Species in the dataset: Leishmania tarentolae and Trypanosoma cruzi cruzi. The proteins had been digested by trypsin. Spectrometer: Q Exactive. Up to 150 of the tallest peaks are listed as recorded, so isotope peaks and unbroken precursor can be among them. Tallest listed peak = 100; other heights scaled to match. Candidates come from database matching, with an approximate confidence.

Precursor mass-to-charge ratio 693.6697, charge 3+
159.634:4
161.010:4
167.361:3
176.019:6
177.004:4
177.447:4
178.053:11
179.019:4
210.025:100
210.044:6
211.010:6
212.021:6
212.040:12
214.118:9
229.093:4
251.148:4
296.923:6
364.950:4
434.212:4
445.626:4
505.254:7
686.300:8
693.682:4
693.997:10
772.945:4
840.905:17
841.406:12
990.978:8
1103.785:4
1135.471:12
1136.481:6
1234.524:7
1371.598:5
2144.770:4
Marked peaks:
y3: 434.21
y4: 505.25
y10: 1135.47
y11: 1234.52
y12: 1371.60
y12 2+: 686.30
y15 2+: 840.91
b2: 214.12
y15 2+ iso1: 841.41
y10 iso1: 1136.48
Best hit: VNNAPVLHVN(+0.98)GDDVEAC(+57.02)VR
Probability: 80%
Precursor neutral mass: 2077.987 Da